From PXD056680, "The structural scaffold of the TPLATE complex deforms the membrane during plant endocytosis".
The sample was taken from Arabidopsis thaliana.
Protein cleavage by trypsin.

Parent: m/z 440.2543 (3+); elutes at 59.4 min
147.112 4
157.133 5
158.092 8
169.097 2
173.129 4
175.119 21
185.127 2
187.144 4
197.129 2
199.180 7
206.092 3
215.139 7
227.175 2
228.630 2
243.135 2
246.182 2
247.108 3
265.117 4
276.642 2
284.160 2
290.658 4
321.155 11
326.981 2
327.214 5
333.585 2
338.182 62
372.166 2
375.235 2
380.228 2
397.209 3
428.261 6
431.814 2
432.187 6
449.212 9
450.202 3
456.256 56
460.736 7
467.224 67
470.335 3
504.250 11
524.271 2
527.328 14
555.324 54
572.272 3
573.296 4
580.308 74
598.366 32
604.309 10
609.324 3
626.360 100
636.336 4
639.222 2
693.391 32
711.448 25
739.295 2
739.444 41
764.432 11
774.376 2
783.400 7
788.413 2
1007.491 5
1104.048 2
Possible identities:
1. (+57.02)-RIEVALIEYR: leaning, 65%
Annotation:
157.13: int. AL-CO
158.09: y1-NH3
175.12: y1
185.13: int. AL
199.18: int. LI-CO
215.14: int. IE-CO
227.18: int. LI
228.63: b3²⁺
243.14: int. IE
290.66: y4²⁺
321.16: y2-NH3
327.21: b2
338.18: y2
428.26: a3
449.21: y3-H2O
450.20: y3-NH3
456.26: b3
467.22: y3
527.33: a4
555.32: b4
580.31: y4
598.37: a5
626.36: b5
693.39: y5
711.45: a6
739.44: b6
764.43: y6